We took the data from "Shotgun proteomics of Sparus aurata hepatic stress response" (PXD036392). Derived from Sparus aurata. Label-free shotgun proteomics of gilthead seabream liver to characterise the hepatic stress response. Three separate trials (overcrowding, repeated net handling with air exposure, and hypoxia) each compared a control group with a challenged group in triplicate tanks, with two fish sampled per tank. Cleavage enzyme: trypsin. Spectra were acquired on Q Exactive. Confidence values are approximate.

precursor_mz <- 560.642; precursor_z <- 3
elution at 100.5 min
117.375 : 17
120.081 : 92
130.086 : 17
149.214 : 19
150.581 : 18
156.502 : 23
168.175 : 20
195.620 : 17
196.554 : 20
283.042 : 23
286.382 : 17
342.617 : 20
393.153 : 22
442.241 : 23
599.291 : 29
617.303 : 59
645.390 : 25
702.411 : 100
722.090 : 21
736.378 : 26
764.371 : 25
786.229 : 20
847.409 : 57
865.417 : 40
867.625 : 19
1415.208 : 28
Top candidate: DRPFTFTLGTGQVIK
Conf.: probable, 90%
Mods: none | Chemical formula: C77H122N20O22 | Bond coverage: 5 of 14 | Neutral mass: 1678.904 Da | Order taken from the database: D1-T5, T10-K15
Assignments: 702.411 [y7] | 120.081 [immonium F] | 617.303 [b5] | 847.409 [b7-18] | 865.417 [b7] | 599.291 [b5-18] | 736.378 [a6] | 764.371 [b6] | 645.390 [y6] | 130.086 [y1-17]